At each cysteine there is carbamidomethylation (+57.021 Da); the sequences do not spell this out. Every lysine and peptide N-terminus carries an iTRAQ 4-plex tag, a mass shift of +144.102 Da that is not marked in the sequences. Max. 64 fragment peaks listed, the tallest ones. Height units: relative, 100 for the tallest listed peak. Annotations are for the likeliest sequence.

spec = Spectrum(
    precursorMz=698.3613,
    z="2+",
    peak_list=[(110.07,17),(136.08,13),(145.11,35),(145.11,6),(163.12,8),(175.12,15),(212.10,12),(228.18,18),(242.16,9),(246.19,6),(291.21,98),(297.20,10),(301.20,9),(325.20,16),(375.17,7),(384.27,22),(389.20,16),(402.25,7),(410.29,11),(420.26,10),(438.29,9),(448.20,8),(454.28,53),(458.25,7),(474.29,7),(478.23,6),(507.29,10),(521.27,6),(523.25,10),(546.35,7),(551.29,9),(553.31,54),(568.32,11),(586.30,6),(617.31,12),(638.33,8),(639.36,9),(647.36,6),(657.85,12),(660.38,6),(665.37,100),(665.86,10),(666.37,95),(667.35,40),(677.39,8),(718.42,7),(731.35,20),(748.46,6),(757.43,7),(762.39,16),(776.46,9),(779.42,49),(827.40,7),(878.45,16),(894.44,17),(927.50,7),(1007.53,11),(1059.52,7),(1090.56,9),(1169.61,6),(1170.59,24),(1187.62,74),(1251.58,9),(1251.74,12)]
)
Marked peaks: 291.21 [y1 +K] | 454.28 [y2 +Y] | 568.32 [y3 +N] | 665.37 [y4 +P] | 779.42 [y5 +N] | 894.44 [y6 +D] | 1007.53 [y7 +I] | 242.16 [b1 +P] | 389.20 [b2 +M[Oxidation]] | 617.31 [b4 +ID] | 731.35 [b5 +N] | 551.29 [y3-NH3] | 647.36 [y4-H2O] | 762.39 [y5-NH3] | 1090.56 [y8-CH4SO] | 325.20 [b2-CH4SO] | 438.29 [b3-CH4SO] | 553.31 [b4-CH4SO] | 667.35 [b5-CH4SO] | 878.45 [b7-CH4SO] | 474.29 [a3] | 666.37 [precursor-CH4SO^2] | 375.17 [internal-PNY] | 136.08 [immonium Y] | 145.11 [whole tag]
Sequences that fit:
- PM[Oxidation]IDNPNYK (confidence 95%)
Modifications: oxidation on M2; Cleavages seen: 8 of 8; Protein's organism: Mus musculus; Observed mass: 1394.708 Da; Residues the ladder does not order: none

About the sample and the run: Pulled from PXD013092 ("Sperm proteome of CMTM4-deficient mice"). The sample was obtained from Mus musculus. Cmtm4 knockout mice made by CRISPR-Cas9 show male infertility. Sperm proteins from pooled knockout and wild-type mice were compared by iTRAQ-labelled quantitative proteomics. Sample details: material: sperm; itraq mix: Cmtm4 knockout and wild type. The peptides come from proteins digested with trypsin. Tandem mass spectra were obtained on Q Exactive.